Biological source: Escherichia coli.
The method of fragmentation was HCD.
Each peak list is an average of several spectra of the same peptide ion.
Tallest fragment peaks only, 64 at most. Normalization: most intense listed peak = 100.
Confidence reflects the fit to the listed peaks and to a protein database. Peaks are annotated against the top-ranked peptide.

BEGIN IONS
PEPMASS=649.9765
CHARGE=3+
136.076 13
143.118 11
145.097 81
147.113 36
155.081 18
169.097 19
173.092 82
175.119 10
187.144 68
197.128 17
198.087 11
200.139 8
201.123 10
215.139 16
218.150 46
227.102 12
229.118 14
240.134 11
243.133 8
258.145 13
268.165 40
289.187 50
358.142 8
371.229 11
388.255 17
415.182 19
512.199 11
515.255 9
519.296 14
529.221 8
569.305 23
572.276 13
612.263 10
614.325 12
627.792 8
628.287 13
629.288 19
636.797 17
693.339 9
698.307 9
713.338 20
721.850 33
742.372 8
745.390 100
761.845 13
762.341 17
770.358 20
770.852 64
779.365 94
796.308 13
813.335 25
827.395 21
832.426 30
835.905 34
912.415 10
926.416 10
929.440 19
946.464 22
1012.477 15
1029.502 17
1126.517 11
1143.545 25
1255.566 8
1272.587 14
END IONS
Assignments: y3 2+ at 145.097, y1 at 147.113, b2-H2O at 155.081, b2 at 173.092, y2-H2O at 200.139, y2-NH3 at 201.123, y2 at 218.150, b3-H2O at 268.165, y3 at 289.187, int. PEM at 358.142, y4-NH3 at 371.229, y4 at 388.255, int. DGLE at 415.182, y5 at 519.296, y7 at 745.390, y8 at 832.426, y9-NH3 at 929.440, y9 at 946.464
Best match: ATIDGLENM(+57.02)NSPEMVAAK
Posterior probability: 65%
Also possible: ATID(+57.02)GLENMNSPEMVAAK, probability 20%; ATIDGLE(+57.02)NMNSPEMVAAK, probability 10%
From protein: Small ribosomal subunit protein uS5 (rpsE, P0A7W1)
Species: Escherichia coli